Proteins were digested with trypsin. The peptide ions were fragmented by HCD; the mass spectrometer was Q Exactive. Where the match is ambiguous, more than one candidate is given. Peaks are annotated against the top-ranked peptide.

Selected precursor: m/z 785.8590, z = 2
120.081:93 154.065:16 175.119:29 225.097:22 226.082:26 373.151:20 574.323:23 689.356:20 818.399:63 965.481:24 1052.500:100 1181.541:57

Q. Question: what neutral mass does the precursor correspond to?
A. M = (m/z − 1.00728) × 2 = 1569.703 Da.

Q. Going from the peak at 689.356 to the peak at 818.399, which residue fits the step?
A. For a gap of 129.043, the match is glutamate (E), with residue mass 129.043.

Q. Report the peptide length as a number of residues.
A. The peptide has 13 residues.

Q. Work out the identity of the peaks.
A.
1052.50: y9
120.08: immonium F
818.40: y7
1181.54: y10
175.12: y1
226.08: b2-NH3
225.10: b2-H2O
689.36: y6
373.15: b3-NH3

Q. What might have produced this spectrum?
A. QNFESFEDNTAIR (99%)

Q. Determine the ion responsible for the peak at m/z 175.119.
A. m/z: 175.119 | Ion: y1 | Description: the last residue (R), charge 1+

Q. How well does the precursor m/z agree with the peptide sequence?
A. By calculation the m/z is 785.8603, which means an error of -1.6 ppm.